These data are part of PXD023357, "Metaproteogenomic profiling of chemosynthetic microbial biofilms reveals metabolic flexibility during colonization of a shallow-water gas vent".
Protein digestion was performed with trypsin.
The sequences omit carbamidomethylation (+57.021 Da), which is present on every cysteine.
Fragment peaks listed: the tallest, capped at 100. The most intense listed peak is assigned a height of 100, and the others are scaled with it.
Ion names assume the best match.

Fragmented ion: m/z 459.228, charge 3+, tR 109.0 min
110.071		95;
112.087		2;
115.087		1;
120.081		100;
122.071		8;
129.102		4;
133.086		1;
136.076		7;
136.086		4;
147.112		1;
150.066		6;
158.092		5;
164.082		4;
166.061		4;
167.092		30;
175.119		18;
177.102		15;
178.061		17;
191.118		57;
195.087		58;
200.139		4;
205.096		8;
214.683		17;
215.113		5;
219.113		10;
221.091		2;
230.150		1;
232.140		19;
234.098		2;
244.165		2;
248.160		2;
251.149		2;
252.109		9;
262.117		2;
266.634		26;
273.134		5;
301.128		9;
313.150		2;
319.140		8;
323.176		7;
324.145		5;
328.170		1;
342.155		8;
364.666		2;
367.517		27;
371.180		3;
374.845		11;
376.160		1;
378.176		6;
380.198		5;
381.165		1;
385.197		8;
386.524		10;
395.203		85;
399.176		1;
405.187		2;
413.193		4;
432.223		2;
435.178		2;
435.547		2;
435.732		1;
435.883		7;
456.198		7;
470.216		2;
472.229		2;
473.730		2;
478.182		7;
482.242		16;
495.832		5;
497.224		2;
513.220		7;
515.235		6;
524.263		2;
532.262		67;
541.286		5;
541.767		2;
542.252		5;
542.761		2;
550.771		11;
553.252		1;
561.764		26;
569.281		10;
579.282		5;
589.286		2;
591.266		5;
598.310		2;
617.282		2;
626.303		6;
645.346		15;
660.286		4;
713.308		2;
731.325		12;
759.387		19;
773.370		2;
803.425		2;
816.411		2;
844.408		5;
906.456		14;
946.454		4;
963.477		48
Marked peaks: [(175.119, "y1 +R"), (232.140, "y2 +G"), (395.203, "y3 +Y"), (532.262, "y4 +H"), (266.634, "y4(2+)"), (645.346, "y5 +I"), (323.176, "y5(2+)"), (759.387, "y6 +N"), (380.198, "y6(2+)"), (906.456, "y7 +F"), (963.477, "y8 +G"), (482.242, "y8(2+)"), (550.771, "y9(2+) +H"), (367.517, "y9(3+)"), (579.282, "y10(2+) +G"), (386.524, "y10(3+)"), (435.547, "y11(3+) +F"), (219.113, "b2 +AF"), (413.193, "b4 +GH"), (470.216, "b5 +G"), (617.282, "b6 +F"), (731.325, "b7 +N"), (844.408, "b8 +I"), (158.092, "y1-NH3"), (215.113, "y2-NH3"), (378.176, "y3-NH3"), (515.235, "y4-NH3"), (946.454, "y8-NH3"), (473.730, "y8-NH3(2+)"), (713.308, "b7-H2O"), (191.118, "a2"), (385.197, "a4"), (589.286, "a6"), (816.411, "a8"), (167.092, "int(GH-CO)"), (177.102, "int(FG-CO)"), (195.087, "int(GH)"), (205.096, "int(FG)"), (221.091, "int(YG)"), (251.149, "int(IH)"), (252.109, "int(GHG)"), (262.117, "int(FN)"), (273.134, "int(HY-CO)"), (301.128, "int(HY)"), (319.140, "int(GFN)"), (342.155, "int(FGH)"), (399.176, "int(FGHG)"), (432.223, "int(GFNI)"), (456.198, "int(HGFN)"), (110.071, "imm(H)"), (112.087, "imm(R-NH3)"), (120.081, "imm(F)"), (136.076, "imm(Y)")]
Sequence: AFGHGFNIHYGR (secure)
Modifications: none
Matched intensity: 81%
Cleavages seen: 11 of 11
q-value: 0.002
Observed mass: 1374.662 Da